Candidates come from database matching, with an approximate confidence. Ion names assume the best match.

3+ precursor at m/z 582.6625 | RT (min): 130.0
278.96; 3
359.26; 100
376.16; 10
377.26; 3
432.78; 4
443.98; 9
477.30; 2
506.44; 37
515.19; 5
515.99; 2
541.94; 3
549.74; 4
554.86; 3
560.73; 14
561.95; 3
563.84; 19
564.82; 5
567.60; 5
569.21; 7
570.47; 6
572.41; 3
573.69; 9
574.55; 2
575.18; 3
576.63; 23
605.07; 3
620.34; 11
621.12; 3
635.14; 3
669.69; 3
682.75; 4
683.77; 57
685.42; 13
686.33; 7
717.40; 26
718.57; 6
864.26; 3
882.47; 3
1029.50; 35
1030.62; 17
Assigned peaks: 376.16: y1 +K[+229.1629], 620.34: y3 +PF, 717.40: y4 +P, 635.14: y9++, 685.42: y10++ +T, 882.47: b6, 1029.50: b7 +F, 515.19: b7++, 563.84: b8++ +P, 506.44: b7-H2O++, 554.86: b8-H2O++, 359.26: y4++ or y1-NH3, 576.63: p-H2O+++, 718.57: y4 M+1, 1030.62: b7 M+1
First choice: [+229.1629]-FTYGPSFPPFK[+229.1629] - high
Theoretical neutral mass: 1744.9594 Da
Share of listed intensity explained: 65%
Cleavages seen: 6 of 10
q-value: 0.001
Residues whose order the peaks leave open: Y3-S6, P9-F10

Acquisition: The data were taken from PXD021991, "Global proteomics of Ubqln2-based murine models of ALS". The study's record names Homo sapiens and Mus musculus. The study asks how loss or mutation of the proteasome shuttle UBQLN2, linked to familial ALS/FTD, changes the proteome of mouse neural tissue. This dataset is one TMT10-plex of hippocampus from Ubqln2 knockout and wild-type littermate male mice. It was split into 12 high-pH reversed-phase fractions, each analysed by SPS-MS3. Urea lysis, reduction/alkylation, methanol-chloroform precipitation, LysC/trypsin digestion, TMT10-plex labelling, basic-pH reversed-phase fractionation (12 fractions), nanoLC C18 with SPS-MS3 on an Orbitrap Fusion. The sample: material: hippocampus; tmt channels: Ubqln2 knockout and wild type littermates mixed; method: TMT10-plex SPS-MS3, Orbitrap Fusion; fraction: 1. Protease used: trypsin. Fragmentation technique: CID. Expect fragment mass errors of up to 0.5 m/z.